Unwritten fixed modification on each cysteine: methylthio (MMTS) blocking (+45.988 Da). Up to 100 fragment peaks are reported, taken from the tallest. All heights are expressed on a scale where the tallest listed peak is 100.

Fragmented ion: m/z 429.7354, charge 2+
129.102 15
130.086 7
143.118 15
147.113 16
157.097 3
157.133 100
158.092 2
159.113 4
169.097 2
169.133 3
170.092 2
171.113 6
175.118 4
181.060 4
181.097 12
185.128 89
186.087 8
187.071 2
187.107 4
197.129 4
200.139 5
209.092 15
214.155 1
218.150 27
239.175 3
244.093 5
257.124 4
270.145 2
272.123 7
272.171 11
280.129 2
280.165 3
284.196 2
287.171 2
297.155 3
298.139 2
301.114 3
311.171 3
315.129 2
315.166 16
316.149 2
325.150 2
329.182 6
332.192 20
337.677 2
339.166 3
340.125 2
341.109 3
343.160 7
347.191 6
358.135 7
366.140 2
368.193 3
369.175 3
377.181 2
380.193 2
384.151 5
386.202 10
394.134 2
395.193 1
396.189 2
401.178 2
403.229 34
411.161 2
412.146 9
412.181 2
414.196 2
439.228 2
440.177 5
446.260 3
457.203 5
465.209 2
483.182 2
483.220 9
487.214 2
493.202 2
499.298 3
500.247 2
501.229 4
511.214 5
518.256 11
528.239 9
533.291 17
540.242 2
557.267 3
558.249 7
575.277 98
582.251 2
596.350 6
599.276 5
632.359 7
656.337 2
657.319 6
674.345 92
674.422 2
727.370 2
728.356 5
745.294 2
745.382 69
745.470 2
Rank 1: IAVGDANAK
Confidence: 0.99
Chemical formula: C36H63N11O13
Mass error: -5.2 ppm
Share of listed intensity explained: 75%
Bond coverage: 8 of 8
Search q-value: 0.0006
Residues the ladder does not order: none
Annotation:
y1	147.113
y2	218.150
y3	332.192
y4	403.229
y5	518.256
y6	575.277
y7	674.345
y7^2+	337.677
y8	745.382
b2	185.128
b3	284.196
y1-H2O	129.102
y1-NH3	130.086
y2-H2O	200.139
y3-NH3	315.166
y4-NH3	386.202
y5-H2O	500.247
y5-NH3	501.229
y6-H2O	557.267
y6-NH3	558.249
y7-H2O	656.337
y7-NH3	657.319
y8-H2O	727.370
y8-NH3	728.356
a2	157.133
int. AV-CO	143.118
int. VG	157.097
int. AN-CO	158.092
int. AV	171.113
int. AN	186.087
int. DA	187.071
int. GDA	244.093
int. ANA	257.124
int. VGD	272.123
int. DAN	301.114
int. AVGD	343.160
int. GDAN	358.135
Apparently also in the isolation window: EPVSVEAK, 2+, precursor 429.73. Ions: y3 347.191, y4 446.260, y5 533.291, y6 632.359

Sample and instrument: Sample organism: Marchantia polymorpha. Digest: trypsin. Spectra from Orbitrap Exploris 480, fragmentation method HCD.